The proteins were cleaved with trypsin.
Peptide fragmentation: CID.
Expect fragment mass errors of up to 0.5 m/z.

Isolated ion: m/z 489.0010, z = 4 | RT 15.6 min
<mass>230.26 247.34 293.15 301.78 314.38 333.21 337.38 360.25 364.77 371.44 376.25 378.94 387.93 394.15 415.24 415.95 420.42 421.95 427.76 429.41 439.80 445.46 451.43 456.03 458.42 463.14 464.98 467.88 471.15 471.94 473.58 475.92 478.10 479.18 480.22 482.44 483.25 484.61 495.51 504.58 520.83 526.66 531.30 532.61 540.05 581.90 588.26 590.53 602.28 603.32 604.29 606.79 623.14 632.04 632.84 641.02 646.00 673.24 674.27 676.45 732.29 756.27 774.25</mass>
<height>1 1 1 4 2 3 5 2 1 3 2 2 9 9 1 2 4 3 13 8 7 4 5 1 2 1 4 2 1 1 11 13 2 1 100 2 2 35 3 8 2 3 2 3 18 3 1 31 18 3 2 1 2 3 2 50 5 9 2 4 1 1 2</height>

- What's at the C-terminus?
  Lysine (K)

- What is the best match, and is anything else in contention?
  [+229.1629]-ENEATTAEHNHNK[+229.1629]
Conf.: 99%

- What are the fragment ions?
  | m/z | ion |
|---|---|
| 376.25 | y(1) |
| 387.93 | b(5)++ or y(8)-H2O+++ |
| 394.15 | y(8)+++ |
| 427.76 | y(9)+++ |
| 473.58 | b(7)++ |
| 484.61 | p-H2O++++ |
| 540.05 | y(7)++ |
| 590.53 | y(8)++ |
| 602.28 | b(3) |
| 603.32 | b(3) isotope |
| 641.02 | y(9)++ |
| 673.24 | b(4) |
| 674.27 | b(4) isotope |
| 676.45 | y(10)++ |
| 774.25 | b(5) |